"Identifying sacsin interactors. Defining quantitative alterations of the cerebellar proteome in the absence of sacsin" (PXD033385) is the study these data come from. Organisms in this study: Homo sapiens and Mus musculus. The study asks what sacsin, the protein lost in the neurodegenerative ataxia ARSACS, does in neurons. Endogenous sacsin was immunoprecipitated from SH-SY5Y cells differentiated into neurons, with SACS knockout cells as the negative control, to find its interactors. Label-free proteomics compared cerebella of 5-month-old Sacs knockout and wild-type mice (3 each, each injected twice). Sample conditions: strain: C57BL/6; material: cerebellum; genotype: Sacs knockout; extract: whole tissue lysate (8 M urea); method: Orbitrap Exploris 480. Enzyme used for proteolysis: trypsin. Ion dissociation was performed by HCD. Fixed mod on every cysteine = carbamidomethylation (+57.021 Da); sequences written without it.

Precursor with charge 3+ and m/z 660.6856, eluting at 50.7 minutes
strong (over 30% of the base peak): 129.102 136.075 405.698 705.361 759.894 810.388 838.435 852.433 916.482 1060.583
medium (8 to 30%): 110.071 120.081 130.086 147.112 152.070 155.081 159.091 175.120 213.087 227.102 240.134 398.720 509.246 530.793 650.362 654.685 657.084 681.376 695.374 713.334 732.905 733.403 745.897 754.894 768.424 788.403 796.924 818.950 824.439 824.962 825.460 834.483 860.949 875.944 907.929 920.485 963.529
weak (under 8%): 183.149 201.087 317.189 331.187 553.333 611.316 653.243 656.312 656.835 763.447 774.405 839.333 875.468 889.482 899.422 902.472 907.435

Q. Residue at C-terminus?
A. Residue: arginine (R).

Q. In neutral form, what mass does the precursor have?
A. Subtract 1.00728 from the m/z and multiply the result by 3: 1979.035 Da.

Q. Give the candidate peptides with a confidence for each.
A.
- ETIKVPDHPEALSFQIR, 90%

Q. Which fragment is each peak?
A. 705.361 y(12)²⁺, 1060.583 y(9), 110.071 H immonium, 530.793 y(9)²⁺, 654.685 parent-H2O³⁺, 834.483 y(7), 754.894 y(13)²⁺, 120.081 F immonium, 175.120 y(1), 818.950 y(14)²⁺, 650.362 y(5), 745.897 y(13)-H2O²⁺, 920.485 b(8), 963.529 y(8), 213.087 b(2)-H2O, 902.472 b(8)-H2O, 763.447 y(6), 656.835 y(11)²⁺, 553.333 b(5)-H2O

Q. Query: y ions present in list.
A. y1, y5, y6, y7, y8, y9, y11, y12, y13 and y14.